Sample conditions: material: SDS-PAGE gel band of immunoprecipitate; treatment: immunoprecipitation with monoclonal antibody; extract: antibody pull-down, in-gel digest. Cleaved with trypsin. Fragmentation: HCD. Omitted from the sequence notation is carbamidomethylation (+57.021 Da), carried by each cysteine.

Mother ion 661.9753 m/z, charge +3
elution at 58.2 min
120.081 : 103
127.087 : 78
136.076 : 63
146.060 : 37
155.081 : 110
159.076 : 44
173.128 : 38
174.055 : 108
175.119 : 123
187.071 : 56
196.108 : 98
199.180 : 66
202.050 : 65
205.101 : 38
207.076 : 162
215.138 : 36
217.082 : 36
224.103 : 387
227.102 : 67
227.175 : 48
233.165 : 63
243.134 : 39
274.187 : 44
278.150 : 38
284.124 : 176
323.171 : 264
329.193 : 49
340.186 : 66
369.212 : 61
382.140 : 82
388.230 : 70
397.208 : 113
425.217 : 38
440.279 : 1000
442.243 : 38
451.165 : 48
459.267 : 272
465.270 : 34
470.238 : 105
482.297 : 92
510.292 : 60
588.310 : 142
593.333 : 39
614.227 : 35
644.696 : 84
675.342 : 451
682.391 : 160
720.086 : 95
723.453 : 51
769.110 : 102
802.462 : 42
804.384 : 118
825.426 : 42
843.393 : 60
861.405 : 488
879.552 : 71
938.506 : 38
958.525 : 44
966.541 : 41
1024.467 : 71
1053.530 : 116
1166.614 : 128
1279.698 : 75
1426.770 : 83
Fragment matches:
175.12  y1 +R
274.19  y2 +V
388.23  y3 +N
155.08  b2 +GP
284.12  b3 +E
397.21  b4 +L
510.29  b5 +L
593.33  b6-H2O
127.09  a2
369.21  a4
482.30  a5
136.08  immonium Y
Top candidate: GPELLTM(ox)WYGESESNVR
Chance of being right: 0.90
Other contenders: none
Modifications: oxidation on M7
Elemental formula: C86H130N22O30S
Calculated mass: 1982.9044 Da
Matched intensity: 15%
Cleavages seen: 7 of 16
Neutral mass: 1982.904 Da
Order taken from the database: G1-P2, T6-S14